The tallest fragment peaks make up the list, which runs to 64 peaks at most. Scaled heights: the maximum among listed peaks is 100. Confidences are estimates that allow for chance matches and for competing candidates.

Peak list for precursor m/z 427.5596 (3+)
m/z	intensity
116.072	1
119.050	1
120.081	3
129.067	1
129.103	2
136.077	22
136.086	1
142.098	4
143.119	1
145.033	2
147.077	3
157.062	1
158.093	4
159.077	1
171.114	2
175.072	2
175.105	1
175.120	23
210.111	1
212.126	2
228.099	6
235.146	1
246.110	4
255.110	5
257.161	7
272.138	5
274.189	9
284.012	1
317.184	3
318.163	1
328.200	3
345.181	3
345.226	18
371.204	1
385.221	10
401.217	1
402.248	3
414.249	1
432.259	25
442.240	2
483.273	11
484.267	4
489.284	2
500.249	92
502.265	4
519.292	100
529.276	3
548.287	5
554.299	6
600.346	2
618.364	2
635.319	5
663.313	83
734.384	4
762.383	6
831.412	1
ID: N(+0.98)RIDYVSSAVR (0.99)
Mods: deamidation on N1 | Mass error: +3.8 ppm | Matched intensity: 89% | From protein: GTP-binding protein 8 (GTPBP8, Q8N3Z3) | Residues: 91-101 | Measured neutral mass: 1279.657 Da
Fragment matches:
116.072	1	none
119.050	1	none
120.081	3	none
129.067	1	none
129.103	2	none
136.077	22	Imm-Y
136.086	1	none
142.098	4	none
143.119	1	int. AV-CO
145.033	2	none
147.077	3	int. SS-CO
157.062	1	int. SS-H2O
158.093	4	y1-NH3+
159.077	1	int. SA
171.114	2	int. AV
175.072	2	int. SS
175.105	1	none
175.120	23	y1+
210.111	1	none
212.126	2	none
228.099	6	int. SSA-H2O
235.146	1	none
246.110	4	int. SSA
255.110	5	b2-NH3+
257.161	7	y2-NH3+
272.138	5	b2+
274.189	9	y2+
284.012	1	none
317.184	3	none
318.163	1	none
328.200	3	y3-NH3+
345.181	3	int. VSSA
345.226	18	y3+
371.204	1	none
385.221	10	b3+
401.217	1	none
402.248	3	none
414.249	1	y4-H2O+
432.259	25	y4+
442.240	2	none
483.273	11	none
484.267	4	none
489.284	2	none
500.249	92	b4+
502.265	4	y5-NH3+
519.292	100	y5+
529.276	3	none
548.287	5	int. RIDY
554.299	6	none
600.346	2	y6-H2O+
618.364	2	y6+
635.319	5	a5+
663.313	83	b5+
734.384	4	a6+
762.383	6	b6+
831.412	1	b7-H2O+

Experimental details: The analysed material came from Homo sapiens. Protease for the digest: trypsin. MS/MS fragmentation: HCD.